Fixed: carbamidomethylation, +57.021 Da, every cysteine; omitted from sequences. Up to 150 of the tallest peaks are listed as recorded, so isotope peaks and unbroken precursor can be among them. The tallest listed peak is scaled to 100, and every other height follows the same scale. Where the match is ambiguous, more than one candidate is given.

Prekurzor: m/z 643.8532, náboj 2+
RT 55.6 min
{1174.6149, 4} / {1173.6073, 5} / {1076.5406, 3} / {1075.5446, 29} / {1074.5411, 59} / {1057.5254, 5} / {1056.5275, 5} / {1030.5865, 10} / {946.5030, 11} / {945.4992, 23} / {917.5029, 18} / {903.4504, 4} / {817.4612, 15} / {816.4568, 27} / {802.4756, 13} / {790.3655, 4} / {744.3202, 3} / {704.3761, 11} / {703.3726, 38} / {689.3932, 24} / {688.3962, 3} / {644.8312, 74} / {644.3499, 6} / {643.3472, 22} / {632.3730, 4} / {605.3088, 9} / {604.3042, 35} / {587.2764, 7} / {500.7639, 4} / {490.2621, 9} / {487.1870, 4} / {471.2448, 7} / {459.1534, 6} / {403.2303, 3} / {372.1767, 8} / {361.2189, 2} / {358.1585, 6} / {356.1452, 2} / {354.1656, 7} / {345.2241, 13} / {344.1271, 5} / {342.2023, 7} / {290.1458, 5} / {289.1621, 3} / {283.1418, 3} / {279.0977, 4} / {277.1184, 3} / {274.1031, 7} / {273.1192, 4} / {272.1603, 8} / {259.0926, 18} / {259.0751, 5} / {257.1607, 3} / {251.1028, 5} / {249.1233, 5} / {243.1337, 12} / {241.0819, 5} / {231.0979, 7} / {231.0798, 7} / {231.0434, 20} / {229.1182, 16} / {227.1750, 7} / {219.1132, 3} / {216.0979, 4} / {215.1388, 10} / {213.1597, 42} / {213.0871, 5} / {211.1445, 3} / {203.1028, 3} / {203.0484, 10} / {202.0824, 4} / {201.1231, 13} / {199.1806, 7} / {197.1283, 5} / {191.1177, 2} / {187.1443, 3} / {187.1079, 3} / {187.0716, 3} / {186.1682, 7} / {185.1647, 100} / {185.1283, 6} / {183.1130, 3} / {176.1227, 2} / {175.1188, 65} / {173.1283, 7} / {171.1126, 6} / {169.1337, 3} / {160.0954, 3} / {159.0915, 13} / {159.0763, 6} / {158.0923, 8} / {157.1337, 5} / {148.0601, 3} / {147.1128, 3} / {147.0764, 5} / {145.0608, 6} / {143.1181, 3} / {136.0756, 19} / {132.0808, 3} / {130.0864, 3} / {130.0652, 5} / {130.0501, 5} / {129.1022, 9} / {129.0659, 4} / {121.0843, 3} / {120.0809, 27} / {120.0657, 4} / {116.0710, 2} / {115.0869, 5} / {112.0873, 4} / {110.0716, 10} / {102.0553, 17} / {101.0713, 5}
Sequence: LVEELVNSLDR, confident
Mods: none | Formula: C55H95N15O20 | Order not shown by the fragments: none
Peak annotations: 102.0553 = imm E; 112.0873 = imm R-NH3; 158.0923 = y1-NH3+; 173.1283 = internal-SL-CO; 175.1188 = y1+; 176.1227 = y1+ isotope; 183.1130 = internal-SL-H2O; 185.1647 = a2+; 186.1682 = a2+ isotope; 201.1231 = internal-SL; 202.0824 = internal-NS; 213.1597 = b2+; 215.1388 = internal-EL-CO; 229.1182 = internal-VE; 231.0979 = internal-EE-CO; 241.0819 = internal-EE-H2O; 243.1337 = internal-EL; 259.0926 = internal-EE; 273.1192 = y2-NH3+; 290.1458 = y2+; 342.2023 = b3+; 354.1656 = internal-EEL-H2O; 358.1585 = internal-VEE; 372.1767 = internal-EEL; 403.2303 = y3+; 471.2448 = b4+; 490.2621 = y4+; 587.2764 = y5-NH3+; 604.3042 = y5+; 605.3088 = y5+ isotope; 703.3726 = y6+; 704.3761 = y6+ isotope; 816.4568 = y7+; 817.4612 = y7+ isotope; 945.4992 = y8+; 946.5030 = y8+ isotope; 1056.5275 = y9-H2O+; 1057.5254 = y9-H2O+ isotope; 1074.5411 = y9+; 1075.5446 = y9+ isotope; 1076.5406 = y9+ 2nd isotope; 1173.6073 = y10+; 1174.6149 = y10+ isotope

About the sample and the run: Sample species: Synechococcus elongatus PCC 7942 = FACHB-805. The study examines how thylakoid membranes and photosynthetic complexes are formed in the cyanobacterium Synechococcus elongatus PCC 7942. Thylakoid biogenesis was modulated by light: cultures were grown 14 days under growth light or high light, then the high-light culture was moved to low light for 5 days. Thylakoid membrane proteomes were compared across these stages by label-free quantification. Experimental condition: strain: PCC 7942; material: isolated thylakoid membranes; genotype: wild type; medium: BG11; treatment: growth light (40 µmol photons m-2 s-1); time: 14 days. The protease here was trypsin. MS used: Q Exactive.